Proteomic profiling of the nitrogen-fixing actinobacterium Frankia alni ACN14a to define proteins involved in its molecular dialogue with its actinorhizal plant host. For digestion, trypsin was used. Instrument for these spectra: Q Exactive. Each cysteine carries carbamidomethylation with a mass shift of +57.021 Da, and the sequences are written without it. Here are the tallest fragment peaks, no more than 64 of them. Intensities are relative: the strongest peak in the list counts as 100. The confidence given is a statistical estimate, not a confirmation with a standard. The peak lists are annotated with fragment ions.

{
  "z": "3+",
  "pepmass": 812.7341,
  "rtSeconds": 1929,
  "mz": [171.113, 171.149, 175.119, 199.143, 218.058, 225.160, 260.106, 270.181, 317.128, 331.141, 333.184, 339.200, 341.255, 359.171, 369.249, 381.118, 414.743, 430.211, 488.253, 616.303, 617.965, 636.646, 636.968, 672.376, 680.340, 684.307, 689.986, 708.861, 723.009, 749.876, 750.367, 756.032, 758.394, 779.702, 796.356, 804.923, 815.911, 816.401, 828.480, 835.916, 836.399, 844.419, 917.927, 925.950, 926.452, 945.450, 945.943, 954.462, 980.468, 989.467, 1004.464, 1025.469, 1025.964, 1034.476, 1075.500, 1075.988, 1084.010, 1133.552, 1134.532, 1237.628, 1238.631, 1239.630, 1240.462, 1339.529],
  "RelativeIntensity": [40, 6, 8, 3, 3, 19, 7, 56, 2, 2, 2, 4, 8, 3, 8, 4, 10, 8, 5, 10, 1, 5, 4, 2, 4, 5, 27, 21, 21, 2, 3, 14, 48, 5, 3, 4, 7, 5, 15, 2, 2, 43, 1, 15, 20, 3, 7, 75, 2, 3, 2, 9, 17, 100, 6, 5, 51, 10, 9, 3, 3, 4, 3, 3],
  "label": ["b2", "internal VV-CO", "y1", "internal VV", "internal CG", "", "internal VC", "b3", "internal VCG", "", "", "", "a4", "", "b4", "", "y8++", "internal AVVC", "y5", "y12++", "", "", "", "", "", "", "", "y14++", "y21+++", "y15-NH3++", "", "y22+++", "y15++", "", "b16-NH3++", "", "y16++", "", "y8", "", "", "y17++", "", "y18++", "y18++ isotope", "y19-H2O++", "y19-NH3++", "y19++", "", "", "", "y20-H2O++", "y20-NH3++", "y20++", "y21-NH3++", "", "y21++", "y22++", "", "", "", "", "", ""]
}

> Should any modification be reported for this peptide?
Modifications to report: none.

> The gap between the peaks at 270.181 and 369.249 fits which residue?
Gap 99.068: valine (V), residue mass 99.068.

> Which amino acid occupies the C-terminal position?
R (arginine).

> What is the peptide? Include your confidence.
#1 VAVVCGYGDVGKGCADALRGQGAR 0.99